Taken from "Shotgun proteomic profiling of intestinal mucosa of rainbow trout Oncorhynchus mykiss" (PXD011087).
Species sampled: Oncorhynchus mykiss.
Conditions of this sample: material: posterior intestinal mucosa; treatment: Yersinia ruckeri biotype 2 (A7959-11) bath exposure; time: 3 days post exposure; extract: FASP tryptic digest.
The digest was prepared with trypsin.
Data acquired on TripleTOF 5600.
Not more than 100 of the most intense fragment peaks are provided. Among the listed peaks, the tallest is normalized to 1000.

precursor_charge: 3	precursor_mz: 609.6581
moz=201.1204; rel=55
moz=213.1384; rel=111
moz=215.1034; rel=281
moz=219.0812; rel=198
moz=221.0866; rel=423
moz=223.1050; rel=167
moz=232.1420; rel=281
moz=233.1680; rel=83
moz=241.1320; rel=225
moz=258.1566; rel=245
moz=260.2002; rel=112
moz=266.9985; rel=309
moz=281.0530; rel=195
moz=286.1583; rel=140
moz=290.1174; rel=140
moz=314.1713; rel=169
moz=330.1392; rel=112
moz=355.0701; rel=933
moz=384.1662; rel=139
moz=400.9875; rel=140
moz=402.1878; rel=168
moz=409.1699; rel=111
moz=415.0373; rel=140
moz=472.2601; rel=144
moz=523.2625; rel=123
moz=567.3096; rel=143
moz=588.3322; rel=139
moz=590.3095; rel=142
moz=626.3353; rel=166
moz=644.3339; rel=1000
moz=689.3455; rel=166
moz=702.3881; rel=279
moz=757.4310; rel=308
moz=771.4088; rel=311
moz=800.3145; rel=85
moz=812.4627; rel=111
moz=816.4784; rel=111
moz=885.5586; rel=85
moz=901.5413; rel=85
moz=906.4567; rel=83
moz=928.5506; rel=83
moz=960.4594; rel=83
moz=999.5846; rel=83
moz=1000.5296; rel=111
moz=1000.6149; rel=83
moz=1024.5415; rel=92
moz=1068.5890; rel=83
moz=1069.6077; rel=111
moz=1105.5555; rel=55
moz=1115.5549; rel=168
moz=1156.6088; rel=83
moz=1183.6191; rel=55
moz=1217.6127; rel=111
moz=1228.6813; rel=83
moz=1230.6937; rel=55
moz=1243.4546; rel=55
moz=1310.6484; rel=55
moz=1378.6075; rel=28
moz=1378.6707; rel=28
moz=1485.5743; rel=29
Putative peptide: WVDVVIDDKLPTVDGR - 90%
Modified residues: none; Measured neutral mass: 1825.952 Da; Residues the ladder does not order: W1-V2, D3-I6, D8-K9, P11-D14, G15-R16
Fragment assignments:
m/z 232.1420: y2
m/z 258.1566: a2
m/z 286.1583: b2
m/z 314.1713: VDV internal
m/z 330.1392: y3-NH3
m/z 626.3353: y6-H2O
m/z 644.3339: y6
m/z 757.4310: y7
m/z 771.4088: y14(2+)
m/z 1000.5296: y9
m/z 1115.5549: y10
m/z 1183.6191: b10